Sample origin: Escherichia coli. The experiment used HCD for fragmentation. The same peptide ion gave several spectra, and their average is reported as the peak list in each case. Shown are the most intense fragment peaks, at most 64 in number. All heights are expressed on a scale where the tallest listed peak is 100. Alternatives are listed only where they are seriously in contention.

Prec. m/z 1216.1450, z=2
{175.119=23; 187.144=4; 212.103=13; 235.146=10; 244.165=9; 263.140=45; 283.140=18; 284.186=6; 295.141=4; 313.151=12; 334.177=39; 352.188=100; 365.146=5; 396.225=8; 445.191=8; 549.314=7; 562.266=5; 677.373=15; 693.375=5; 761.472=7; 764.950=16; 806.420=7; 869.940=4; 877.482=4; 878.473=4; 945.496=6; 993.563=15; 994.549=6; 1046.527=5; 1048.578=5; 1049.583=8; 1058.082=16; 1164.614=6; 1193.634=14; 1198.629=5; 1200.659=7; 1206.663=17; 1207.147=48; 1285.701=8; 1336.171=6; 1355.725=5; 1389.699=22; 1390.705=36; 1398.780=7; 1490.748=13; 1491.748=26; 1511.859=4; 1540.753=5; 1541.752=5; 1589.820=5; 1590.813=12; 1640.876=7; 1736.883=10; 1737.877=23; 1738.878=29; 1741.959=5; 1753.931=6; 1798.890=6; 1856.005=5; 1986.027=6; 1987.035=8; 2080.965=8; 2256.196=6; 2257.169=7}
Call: SVEELN[+0.9840]TELLNLLREQFNLR - probable
Mods: deamidation on N6
From protein: Large ribosomal subunit protein uL29 (rpmC, P0A7M6)
Interpreted peaks:
* 175.119 = y1
* 445.191 = b4
* 549.314 = y4
* 677.373 = y5
* 764.950 = y12^2
* 806.420 = y6
* 945.496 = y7-NH3
* 1207.147 = parent-H2O^2
* 1285.701 = y10-NH3
* 1398.780 = y11-NH3
* 1511.859 = y12-NH3
* 1737.877 = b15-NH3
* 1738.878 = b15-NH3+i
* 1741.959 = y14-NH3
* 1856.005 = y15-H2O
* 2257.169 = b19